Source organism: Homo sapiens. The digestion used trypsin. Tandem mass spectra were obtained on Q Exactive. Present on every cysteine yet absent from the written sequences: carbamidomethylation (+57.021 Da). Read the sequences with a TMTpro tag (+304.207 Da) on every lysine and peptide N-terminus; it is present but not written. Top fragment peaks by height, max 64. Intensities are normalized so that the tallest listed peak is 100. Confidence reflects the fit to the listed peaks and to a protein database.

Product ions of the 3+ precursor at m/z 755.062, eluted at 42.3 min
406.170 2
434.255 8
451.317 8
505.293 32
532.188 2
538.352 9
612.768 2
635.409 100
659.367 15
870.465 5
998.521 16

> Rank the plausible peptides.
{"EAPGPNGATEEDGVPSK": "confident, 99%"}

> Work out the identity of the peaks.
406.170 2 unknown
434.255 8 b(1)
451.317 8 y(1)
505.293 32 b(2)
532.188 2 unknown
538.352 9 y(2)
612.768 2 unknown
635.409 100 y(3)
659.367 15 b(4)
870.465 5 b(6)
998.521 16 b(8)

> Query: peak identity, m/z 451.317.
m/z 451.317 is due to y(1), that is, the last residue (K), charge 1+.

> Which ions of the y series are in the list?
y1, y2 and y3.

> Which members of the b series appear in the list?
b1, b2, b4, b6 and b8.